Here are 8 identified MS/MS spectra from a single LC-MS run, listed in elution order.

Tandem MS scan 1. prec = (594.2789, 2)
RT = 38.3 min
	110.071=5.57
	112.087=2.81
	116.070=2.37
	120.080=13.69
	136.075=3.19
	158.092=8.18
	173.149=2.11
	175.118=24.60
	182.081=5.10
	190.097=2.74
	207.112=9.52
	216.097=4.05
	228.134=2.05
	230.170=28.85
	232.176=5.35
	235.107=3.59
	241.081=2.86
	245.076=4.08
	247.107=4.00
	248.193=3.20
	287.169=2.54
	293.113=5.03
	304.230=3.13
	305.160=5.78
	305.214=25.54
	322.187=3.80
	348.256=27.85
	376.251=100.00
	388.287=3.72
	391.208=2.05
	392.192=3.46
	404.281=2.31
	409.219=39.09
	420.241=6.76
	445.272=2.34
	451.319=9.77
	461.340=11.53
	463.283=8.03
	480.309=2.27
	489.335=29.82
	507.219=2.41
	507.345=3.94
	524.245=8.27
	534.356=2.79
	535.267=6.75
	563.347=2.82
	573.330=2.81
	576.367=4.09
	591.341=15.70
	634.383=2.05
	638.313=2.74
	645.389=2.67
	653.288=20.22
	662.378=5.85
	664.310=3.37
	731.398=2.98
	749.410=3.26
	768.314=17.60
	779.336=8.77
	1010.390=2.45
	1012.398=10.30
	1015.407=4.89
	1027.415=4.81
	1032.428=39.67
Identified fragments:
112.087,imm(R-NH3)
120.080,imm(F)
158.092,y1-NH3+
175.118,y1+
305.160,y2-NH3+
305.214,tag ion
322.187,y2+
391.208,y3-H2O+
392.192,y3-NH3+
409.219,y3+
420.241,b1+
507.219,y4-NH3+
524.245,y4+
535.267,b2+
653.288,y5+
664.310,b3+
768.314,y6+
779.336,b4+
Sequence: [TMTpro]-DDEDSFR - 99%
Share of listed intensity explained: 33%; Cleavages seen: 6 of 6; Residues whose order the peaks leave open: none

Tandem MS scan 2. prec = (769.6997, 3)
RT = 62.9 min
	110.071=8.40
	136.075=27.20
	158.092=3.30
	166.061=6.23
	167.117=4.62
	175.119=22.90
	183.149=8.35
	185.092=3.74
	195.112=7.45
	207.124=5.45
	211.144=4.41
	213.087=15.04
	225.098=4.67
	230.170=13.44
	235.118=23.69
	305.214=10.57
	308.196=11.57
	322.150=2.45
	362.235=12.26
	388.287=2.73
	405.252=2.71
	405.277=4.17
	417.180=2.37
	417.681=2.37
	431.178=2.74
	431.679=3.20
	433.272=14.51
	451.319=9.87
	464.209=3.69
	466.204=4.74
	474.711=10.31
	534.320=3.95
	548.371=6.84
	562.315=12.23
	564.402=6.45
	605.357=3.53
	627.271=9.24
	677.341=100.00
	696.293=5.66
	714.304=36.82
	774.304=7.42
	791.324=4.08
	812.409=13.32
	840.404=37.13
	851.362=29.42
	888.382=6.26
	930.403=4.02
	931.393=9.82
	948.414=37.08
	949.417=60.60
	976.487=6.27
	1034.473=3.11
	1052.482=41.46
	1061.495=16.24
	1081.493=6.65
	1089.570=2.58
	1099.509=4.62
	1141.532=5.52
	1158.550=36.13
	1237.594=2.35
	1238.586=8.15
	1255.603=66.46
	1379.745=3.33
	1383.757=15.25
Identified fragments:
110.071,imm(H)
136.075,imm(Y)
158.092,y1-NH3+
167.117,int(PP-CO)
175.119,y1+
183.149,int(PL-CO)
185.092,int(PD-CO)
195.112,int(PP)
207.124,int(PH-CO)
211.144,int(PL)
213.087,int(PD)
225.098,int(HS)
235.118,int(PH)
305.214,tag ion
308.196,int(PPL)
322.150,int(PHS)
362.235,b1+
405.277,a2+
417.180,y7-H2O++
417.681,y7-H2O++ M+1
433.272,b2+
464.209,y4+
474.711,y8++
534.320,a3+
562.315,b3+
627.271,y5+
677.341,b4+
696.293,y6-H2O+
714.304,y6+
812.409,a5+
840.404,b5+
851.362,y7+
930.403,y8-H2O+
931.393,y8-NH3+
948.414,y8+
1034.473,b7-H2O+
1052.482,b7+
1061.495,y9+
1141.532,y10-NH3+
1158.550,y10+
1237.594,y11-H2O+
1238.586,y11-NH3+
1255.603,y11+
Sequence: [TMTpro]-GAEDYPDPPLPHSYSSDR - 99%
Share of listed intensity explained: 79%; Cleavages seen: 14 of 17; Residues whose order the peaks leave open: P6-D7, S15-D17

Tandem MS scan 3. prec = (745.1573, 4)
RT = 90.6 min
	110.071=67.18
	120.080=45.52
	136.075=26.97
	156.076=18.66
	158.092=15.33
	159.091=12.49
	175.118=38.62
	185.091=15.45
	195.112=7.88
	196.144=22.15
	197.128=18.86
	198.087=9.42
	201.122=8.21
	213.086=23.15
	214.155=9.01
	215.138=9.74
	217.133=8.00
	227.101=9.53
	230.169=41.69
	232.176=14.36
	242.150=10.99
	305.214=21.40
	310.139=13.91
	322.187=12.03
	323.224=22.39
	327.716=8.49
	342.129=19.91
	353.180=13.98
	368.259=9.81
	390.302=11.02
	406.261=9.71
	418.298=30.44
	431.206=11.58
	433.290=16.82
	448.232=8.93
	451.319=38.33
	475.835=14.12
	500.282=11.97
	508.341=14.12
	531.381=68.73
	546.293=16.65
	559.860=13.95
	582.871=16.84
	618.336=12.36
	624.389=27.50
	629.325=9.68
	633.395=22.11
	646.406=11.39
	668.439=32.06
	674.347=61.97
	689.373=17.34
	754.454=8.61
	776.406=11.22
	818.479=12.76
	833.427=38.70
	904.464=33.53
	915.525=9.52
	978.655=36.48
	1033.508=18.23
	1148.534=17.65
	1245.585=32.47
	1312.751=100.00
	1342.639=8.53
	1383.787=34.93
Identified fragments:
158.092,y1-NH3+
159.091,imm(W)
175.118,y1+
242.150,int(AAV)
305.214,tag ion
310.139,int(PPD)
342.129,int(PDE)
431.206,y3-NH3+
433.290,b2++
448.232,y3+
582.871,b4++
618.336,y5+
624.389,b5-H2O++
633.395,b5++
689.373,y6+
754.454,b7++
776.406,y7+
818.479,b8++
833.427,y8+
904.464,y9+
978.655,b3+
1033.508,y10+
1148.534,y11+
1245.585,y12+
1342.639,y13+
Sequence: [TMTpro]-K[TMTpro]QIWTLEQPPDEAGSAAVC[Carbamidomethyl]LR - 99%
Share of listed intensity explained: 35%; Cleavages seen: 16 of 20; Residues whose order the peaks leave open: K1-Q2, L6-E7, A17-V18, C19-L20

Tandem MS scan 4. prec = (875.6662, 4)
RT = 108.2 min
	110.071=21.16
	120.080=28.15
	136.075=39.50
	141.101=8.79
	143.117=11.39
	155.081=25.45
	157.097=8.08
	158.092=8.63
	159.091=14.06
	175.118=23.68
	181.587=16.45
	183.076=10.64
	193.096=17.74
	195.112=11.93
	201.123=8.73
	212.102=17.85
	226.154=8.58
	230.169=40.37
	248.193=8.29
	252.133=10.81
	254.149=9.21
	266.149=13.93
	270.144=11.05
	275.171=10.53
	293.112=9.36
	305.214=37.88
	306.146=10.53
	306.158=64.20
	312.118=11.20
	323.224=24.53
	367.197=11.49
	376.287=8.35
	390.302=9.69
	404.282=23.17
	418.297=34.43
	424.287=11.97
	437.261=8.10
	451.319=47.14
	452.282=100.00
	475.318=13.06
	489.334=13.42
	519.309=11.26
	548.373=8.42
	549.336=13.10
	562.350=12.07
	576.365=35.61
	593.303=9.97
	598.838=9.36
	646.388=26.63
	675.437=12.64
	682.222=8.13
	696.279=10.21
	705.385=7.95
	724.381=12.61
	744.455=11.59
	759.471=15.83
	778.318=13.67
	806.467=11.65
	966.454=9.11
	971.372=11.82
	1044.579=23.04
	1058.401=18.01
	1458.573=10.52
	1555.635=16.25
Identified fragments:
120.080,imm(F)
136.075,imm(Y)
158.092,y1-NH3+
175.118,y1+
252.133,int(PAT-H2O)
254.149,int(PGV)
266.149,int(PPA)
270.144,int(PAT)
305.214,tag ion
306.158,y2+
367.197,int(PPAT)
424.287,a1+
452.282,b1+
549.336,b2+
646.388,b3+
696.279,y6+
759.471,b4+
778.318,y15++
971.372,y9+
1044.579,b9+
1058.401,y10+
1458.573,y14+
1555.635,y15+
Sequence: [TMTpro]-FPPLGGGGGIGYEANPGVPPATMSGSMMGSDMR - 90%
Share of listed intensity explained: 46%; Cleavages seen: 12 of 32; Residues whose order the peaks leave open: I10-V18, P20-M23, G25-M27, M28-D31

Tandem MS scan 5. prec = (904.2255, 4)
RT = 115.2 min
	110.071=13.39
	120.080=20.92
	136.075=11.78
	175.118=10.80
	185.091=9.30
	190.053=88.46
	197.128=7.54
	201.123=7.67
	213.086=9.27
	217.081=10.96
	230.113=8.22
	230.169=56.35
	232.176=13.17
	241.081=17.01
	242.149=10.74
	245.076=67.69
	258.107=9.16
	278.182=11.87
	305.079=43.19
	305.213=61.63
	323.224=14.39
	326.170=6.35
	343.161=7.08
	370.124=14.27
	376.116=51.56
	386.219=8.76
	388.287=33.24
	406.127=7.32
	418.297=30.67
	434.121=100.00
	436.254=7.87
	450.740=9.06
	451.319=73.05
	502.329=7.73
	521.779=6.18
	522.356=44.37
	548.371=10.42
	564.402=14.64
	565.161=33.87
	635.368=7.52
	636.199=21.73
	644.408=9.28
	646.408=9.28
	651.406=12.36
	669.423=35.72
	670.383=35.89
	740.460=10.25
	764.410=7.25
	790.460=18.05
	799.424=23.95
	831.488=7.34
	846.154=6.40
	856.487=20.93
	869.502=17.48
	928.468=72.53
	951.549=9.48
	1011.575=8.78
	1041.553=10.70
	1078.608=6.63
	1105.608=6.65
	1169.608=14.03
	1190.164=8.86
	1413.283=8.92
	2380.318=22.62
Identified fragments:
120.080,imm(F)
190.053,b1+
241.081,b2-CH4SO+
305.079,b2+
305.213,tag ion
370.124,b3-CH4SO+
376.116,int(DEM)
406.127,a3+
434.121,b3+
451.319,y1+
522.356,y2+
565.161,b4+
635.368,int(SK[TMTpro]D)
636.199,b5+
651.406,y6++
669.423,y3+
740.460,y4+
764.410,int(SK[TMTpro]DE)
790.460,int(K[TMTpro]DEL)
869.502,y5+
Sequence: [Acetyl]-M[Oxidation]DEMATTQISK[TMTpro]DELDELK[TMTpro]EAFAK[TMTpro] - 99%
Share of listed intensity explained: 50%; Cleavages seen: 11 of 22; Residues whose order the peaks leave open: T6-L17

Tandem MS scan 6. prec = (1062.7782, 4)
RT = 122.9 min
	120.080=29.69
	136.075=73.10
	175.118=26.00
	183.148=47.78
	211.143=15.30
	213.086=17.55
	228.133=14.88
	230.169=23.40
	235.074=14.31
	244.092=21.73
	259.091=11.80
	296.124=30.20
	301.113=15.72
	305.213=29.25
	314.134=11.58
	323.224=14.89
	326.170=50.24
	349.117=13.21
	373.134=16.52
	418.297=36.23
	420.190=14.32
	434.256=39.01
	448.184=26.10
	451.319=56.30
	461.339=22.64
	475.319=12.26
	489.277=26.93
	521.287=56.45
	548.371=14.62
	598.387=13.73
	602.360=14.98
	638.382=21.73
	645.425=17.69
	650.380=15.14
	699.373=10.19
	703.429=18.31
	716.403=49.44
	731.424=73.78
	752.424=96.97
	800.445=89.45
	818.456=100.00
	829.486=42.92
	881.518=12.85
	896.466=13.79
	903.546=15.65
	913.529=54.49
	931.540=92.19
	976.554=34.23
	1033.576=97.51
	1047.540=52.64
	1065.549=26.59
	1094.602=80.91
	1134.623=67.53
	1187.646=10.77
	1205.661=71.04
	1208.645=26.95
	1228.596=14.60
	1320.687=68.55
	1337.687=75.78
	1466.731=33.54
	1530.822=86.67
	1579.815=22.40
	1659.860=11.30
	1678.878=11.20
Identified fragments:
120.080,imm(F)
136.075,imm(Y)
175.118,y1+
183.148,int(PL-CO)
211.143,int(PL)
228.133,int(VQ)
235.074,int(SM[Oxidation])
244.092,int(NE)
259.091,int(EE)
301.113,int(QGD)
305.213,tag ion
326.170,int(PID)
349.117,int(SM[Oxidation]N)
373.134,int(NEE)
434.256,b1+
448.184,int(VSM[Oxidation]N)
489.277,y4+
521.287,b2+
602.360,y5+
699.373,y6-NH3+
703.429,a4+
716.403,y6+
731.424,b4+
800.445,b5-H2O+
818.456,b5+
829.486,y7+
903.546,a6+
913.529,b6-H2O+
931.540,b6+
976.554,y8+
1033.576,y9+
1094.602,b7+
1134.623,y10+
1187.646,y11-H2O+
1205.661,y11+
1208.645,b8+
1320.687,y12+
1337.687,b9+
1466.731,b10+
1530.822,y14+
1579.815,b11+
1659.860,y15+
1678.878,b12+
Sequence: [TMTpro]-ESPLSLYNEELVSM[Oxidation]NVQGDYEPIDATGFININSLR - 99%
Share of listed intensity explained: 77%; Cleavages seen: 23 of 34; Residues whose order the peaks leave open: P3-L4, S13-Y20, P22-I23, N32-L34

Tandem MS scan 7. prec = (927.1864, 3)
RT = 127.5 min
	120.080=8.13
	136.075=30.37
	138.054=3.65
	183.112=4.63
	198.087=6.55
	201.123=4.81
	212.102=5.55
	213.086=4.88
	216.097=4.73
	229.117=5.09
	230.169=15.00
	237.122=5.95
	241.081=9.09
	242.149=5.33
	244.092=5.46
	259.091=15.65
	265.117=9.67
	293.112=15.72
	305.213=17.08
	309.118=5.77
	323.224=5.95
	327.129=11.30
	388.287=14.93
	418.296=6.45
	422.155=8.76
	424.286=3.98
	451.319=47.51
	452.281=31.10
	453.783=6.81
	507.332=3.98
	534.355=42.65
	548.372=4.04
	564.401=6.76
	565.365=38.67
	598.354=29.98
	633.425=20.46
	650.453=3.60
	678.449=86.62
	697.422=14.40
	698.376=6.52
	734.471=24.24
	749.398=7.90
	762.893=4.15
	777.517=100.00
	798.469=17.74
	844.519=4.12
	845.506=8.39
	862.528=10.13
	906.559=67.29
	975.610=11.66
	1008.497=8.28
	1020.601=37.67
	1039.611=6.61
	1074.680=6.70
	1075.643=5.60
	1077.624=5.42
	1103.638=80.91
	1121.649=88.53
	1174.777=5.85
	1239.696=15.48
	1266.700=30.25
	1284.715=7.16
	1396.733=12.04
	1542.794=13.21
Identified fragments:
120.080,imm(F)
136.075,imm(Y)
183.112,int(TV-H2O)
198.087,int(NT-H2O)
201.123,int(TV)
216.097,int(NT)
229.117,int(VE)
237.122,int(TY-CO)
241.081,int(EE-H2O)
242.149,int(LQ)
244.092,int(EN)
259.091,int(EE)
265.117,int(TY)
293.112,int(YE)
305.213,tag ion
422.155,int(YEE)
424.286,a1+
451.319,y1+
452.281,b1+
534.355,y2-CH4SO+
565.365,b2+
598.354,y2+
633.425,y3-CH4SO+
650.453,a3+
678.449,b3+
697.422,y3+
734.471,y4-CH4SO+
777.517,b4+
798.469,y4+
862.528,y5-CH4SO+
906.559,b5+
975.610,y6-CH4SO+
1020.601,b6+
1039.611,y6+
1074.680,y7-CH4SO+
1103.638,b7-H2O+
1121.649,b7+
1266.700,b8-H2O+
1284.715,b8+
1396.733,b9-NH3+
1542.794,b10+
Sequence: [TMTpro]-FILVENTYEEVVLQTVM[Oxidation]K[TMTpro] - 99%
Share of listed intensity explained: 86%; Cleavages seen: 14 of 17; Residues whose order the peaks leave open: L13-Q14

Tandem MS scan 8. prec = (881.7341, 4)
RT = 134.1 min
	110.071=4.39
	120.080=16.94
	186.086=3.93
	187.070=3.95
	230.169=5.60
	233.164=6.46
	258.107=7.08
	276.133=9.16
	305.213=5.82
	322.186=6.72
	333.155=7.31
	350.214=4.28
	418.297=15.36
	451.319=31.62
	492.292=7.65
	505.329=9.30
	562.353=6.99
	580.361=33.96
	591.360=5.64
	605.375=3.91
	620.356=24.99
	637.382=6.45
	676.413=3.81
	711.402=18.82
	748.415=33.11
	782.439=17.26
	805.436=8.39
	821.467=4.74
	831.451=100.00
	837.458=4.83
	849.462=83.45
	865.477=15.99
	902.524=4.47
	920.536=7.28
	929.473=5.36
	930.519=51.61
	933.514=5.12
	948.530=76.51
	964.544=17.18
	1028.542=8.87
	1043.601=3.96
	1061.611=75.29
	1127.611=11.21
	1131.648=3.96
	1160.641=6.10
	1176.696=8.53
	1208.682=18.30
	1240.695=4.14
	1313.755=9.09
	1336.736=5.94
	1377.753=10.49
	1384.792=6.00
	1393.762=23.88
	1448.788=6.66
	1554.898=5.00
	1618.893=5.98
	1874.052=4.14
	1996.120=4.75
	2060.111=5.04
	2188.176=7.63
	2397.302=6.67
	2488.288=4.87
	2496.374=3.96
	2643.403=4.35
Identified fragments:
110.071,imm(H)
120.080,imm(F)
186.086,int(QG)
187.070,int(GE)
258.107,int(AGE)
276.133,int(FQ)
305.213,tag ion
322.186,int(IAH)
333.155,int(FQG)
418.297,b1+
451.319,y1+
505.329,b2+
562.353,y2-H2O+
580.361,y2+
620.356,b3+
711.402,y3+
748.415,b4+
782.439,y4+
821.467,a5+
831.451,b5-H2O+
849.462,b5+
865.477,y5-CH4SO+
920.536,a6+
929.473,y5+
930.519,b6-H2O+
948.530,b6+
964.544,y6-CH4SO+
1028.542,y6+
1043.601,b7-H2O+
1061.611,b7+
1127.611,y7+
1176.696,y8-CH4SO+
1208.682,b8+
1240.695,y8+
1313.755,y9-CH4SO+
1336.736,b9+
1377.753,y9+
1384.792,y10-CH4SO+
1393.762,b10+
1448.788,y10+
1554.898,y12-CH4SO+
1618.893,y12+
1874.052,y15+
1996.120,y17-CH4SO+
2060.111,y17+
2188.176,y19+
2397.302,b21+
2496.374,b22+
Sequence: [TMTpro]-LSDQTVLFQGAGEAALGIAHLVVM[Oxidation]AMEK[TMTpro] - 99%
Share of listed intensity explained: 91%; Cleavages seen: 23 of 27; Residues whose order the peaks leave open: G12-E13, A14-L16, G17-I18

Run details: This sample is of Mus musculus origin. Recorded for this sample: material: chondrocytes; extract: total protein (unenriched); fraction: 11. For digestion, trypsin was used. Instrument: Orbitrap Fusion Lumos.